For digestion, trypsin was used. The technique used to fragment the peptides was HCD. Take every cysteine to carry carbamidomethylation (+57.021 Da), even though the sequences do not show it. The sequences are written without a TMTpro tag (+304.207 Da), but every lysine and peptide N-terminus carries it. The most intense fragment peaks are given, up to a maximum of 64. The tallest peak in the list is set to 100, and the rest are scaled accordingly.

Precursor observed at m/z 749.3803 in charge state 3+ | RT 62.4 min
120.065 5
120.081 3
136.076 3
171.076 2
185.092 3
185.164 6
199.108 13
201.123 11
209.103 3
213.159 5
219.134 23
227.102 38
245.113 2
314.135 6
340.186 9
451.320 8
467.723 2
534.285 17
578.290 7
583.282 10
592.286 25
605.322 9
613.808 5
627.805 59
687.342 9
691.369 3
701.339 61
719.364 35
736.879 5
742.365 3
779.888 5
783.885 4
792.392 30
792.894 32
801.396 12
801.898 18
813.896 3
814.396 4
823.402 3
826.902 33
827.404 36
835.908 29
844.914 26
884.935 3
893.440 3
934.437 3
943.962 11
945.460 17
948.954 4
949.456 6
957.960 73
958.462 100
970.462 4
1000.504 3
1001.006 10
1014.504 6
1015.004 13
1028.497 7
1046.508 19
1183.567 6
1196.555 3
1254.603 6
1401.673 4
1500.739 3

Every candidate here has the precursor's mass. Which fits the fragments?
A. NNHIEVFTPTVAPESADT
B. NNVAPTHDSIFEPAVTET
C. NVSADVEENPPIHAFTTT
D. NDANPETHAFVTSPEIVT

Option D. Counting the matched b and y ions gives 1 for A, 2 for B, 1 for C and 19 for D.

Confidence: 0.99
Peak annotations:
120.07,y1
219.13,y2
534.29,b2
605.32,b3
719.36,b4
945.46,b6
1046.51,b7
1183.57,b8
592.29,b8^2
1254.60,b9
627.81,b9^2
1401.67,b10
701.34,b10^2
1500.74,b11
801.40,b12^2
844.91,b13^2
893.44,b14^2
957.96,b15^2
1014.50,b16^2
201.12,y2-H2O
1028.50,b7-H2O
583.28,b8-H2O^2
742.37,b11-NH3^2
792.39,b12-H2O^2
835.91,b13-H2O^2
948.95,b15-H2O^2
949.46,b15-NH3^2
691.37,a4
185.09,int. SP
185.16,int. IV-CO
199.11,int. PE-CO
209.10,int. HA
213.16,int. IV
227.10,int. PE
314.14,int. SPE
340.19,int. PEI
120.08,immonium F
792.89,b12-H2O^2 13C
801.90,b12^2 13C
958.46,b15^2 13C
1015.00,b16^2 13C